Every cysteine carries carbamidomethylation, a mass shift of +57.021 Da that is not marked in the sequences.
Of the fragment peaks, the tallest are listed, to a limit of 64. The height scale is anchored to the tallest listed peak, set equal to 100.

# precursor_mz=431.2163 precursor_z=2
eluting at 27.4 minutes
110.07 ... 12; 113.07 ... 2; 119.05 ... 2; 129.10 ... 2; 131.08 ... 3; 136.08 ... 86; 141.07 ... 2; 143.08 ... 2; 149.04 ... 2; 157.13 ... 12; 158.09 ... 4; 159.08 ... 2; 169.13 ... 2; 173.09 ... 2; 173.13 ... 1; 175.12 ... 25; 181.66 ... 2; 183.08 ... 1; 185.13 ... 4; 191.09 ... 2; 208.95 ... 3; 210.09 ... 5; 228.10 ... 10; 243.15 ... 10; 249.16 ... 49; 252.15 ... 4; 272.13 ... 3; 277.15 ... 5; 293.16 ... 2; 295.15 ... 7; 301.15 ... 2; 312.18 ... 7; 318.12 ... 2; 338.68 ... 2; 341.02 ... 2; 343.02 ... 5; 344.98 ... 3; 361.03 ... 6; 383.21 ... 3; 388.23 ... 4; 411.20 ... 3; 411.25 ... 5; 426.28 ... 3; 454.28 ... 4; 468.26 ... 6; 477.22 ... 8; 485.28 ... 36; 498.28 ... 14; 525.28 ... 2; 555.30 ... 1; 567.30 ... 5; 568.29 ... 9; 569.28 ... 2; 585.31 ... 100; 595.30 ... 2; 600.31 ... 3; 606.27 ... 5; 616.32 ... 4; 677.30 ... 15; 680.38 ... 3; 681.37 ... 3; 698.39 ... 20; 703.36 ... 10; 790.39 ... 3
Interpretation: ASSMPVNR (prob. 99%)
Molecular formula: C34H60N12O12S
Calculated monoisotopic mass: 860.4174 Da
Fragment assignments: {"175.12": "y1", "388.23": "y3", "485.28": "y4", "243.15": "y4++", "616.32": "y5", "703.36": "y6", "790.39": "y7", "159.08": "b2", "158.09": "y1-NH3", "272.13": "y2-NH3", "468.26": "y4-NH3", "141.07": "b2-H2O", "228.10": "b3-H2O", "131.08": "a2"}
Likely interfering peptide: YLSSVHR (2+, m/z 431.23): b2 277.15, y2 312.18, y3 411.25, y4 498.28, y5 585.31, y6 698.39

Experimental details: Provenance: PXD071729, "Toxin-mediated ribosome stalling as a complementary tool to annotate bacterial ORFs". Sample species: Mycobacterium tuberculosis H37Rv. The digest was prepared with trypsin. Data acquired on Orbitrap Eclipse.